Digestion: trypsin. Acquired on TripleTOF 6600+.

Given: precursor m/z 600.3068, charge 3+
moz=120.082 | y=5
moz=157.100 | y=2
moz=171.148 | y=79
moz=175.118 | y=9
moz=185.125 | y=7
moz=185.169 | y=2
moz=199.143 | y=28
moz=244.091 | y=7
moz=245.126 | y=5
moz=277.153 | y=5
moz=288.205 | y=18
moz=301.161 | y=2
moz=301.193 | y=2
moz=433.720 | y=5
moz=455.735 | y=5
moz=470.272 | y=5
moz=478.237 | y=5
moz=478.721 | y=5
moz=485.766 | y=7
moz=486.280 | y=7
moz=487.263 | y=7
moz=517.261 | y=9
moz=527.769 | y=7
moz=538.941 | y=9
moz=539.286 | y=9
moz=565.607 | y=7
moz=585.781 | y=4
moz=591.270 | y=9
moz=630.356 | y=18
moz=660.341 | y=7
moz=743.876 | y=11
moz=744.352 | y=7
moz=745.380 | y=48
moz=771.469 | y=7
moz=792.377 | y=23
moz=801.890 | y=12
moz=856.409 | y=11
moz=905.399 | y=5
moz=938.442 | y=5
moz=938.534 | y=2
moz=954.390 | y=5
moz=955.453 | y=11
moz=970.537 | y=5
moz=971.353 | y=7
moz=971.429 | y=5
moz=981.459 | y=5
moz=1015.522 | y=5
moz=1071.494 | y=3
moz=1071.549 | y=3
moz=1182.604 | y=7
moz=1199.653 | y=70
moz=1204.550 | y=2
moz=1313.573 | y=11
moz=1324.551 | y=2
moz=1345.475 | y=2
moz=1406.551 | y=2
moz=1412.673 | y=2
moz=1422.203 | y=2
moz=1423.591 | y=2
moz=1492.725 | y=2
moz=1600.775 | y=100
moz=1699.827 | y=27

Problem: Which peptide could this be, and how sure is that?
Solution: VVNEERNNVDLNDIR
Match probability: 99%

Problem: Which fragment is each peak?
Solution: {"171.148": "a2", "175.118": "y1", "199.143": "b2", "244.091": "internal-NE", "288.205": "y2", "478.237": "b8++", "527.769": "b9++", "630.356": "y5", "743.876": "y12++", "745.380": "y6", "792.377": "y13-NH3++", "938.442": "b8-NH3", "955.453": "b8", "1600.775": "y13", "1699.827": "y14"}

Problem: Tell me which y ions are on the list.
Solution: y1, y2, y5, y6, y12, y13 and y14.

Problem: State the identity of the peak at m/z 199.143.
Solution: m/z: 199.143 | Ion: b2 | Description: the first 2 residues (VV), charge 1+